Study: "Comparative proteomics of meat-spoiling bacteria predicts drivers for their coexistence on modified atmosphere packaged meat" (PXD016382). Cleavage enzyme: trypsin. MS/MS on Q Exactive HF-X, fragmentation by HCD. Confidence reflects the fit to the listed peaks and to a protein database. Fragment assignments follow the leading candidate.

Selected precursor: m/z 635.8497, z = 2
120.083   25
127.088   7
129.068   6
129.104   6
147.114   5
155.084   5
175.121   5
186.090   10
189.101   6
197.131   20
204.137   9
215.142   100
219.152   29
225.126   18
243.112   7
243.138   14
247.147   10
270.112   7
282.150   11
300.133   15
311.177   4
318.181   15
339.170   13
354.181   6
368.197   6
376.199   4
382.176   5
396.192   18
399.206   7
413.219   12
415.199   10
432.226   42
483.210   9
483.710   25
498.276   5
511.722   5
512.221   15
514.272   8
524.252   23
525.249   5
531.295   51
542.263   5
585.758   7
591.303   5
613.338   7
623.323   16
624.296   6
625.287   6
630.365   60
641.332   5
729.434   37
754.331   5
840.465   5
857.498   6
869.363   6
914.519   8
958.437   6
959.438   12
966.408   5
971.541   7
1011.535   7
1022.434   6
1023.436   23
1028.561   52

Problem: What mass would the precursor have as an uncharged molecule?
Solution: 1269.685 Da, the result of (m/z minus 1.00728) times 2.

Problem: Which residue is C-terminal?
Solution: K, that is, lysine.

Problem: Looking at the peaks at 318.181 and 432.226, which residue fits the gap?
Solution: A gap of 114.045 fits asparagine (N), residue mass 114.043.

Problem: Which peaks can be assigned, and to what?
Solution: y1 +K 147.114; y2 +G 204.137; y3 +N 318.181; y4 +N 432.226; y5 +V 531.295; y6 +V 630.365; y7 +V 729.434; y8 +Q 857.498; y9 +G 914.519; y10 +G 971.541; y11 +G 1028.561; b2 +EI 243.138; b6 542.263; b7 +V 641.332; y1-H2O 129.104; y4-NH3 415.199; y5-NH3 514.272; y6-NH3 613.338; y8-NH3 840.465; y11-NH3 1011.535; b2-H2O 225.126; b3-H2O 282.150; b4-H2O 339.170; b5-H2O 396.192; b6-H2O 524.252; b7-H2O 623.323; a2 215.142; int(GQ) 186.090; int(GGQ) 243.112; int(GGGQ) 300.133

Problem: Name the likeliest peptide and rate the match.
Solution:
- EIGGGQVVVNNGK | high, 99%

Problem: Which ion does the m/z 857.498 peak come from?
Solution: The ion y8 gives the peak at m/z 857.498; it corresponds to the last 8 residues (QVVVNNGK), charge 1+.

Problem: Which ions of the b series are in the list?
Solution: b2, b6 and b7.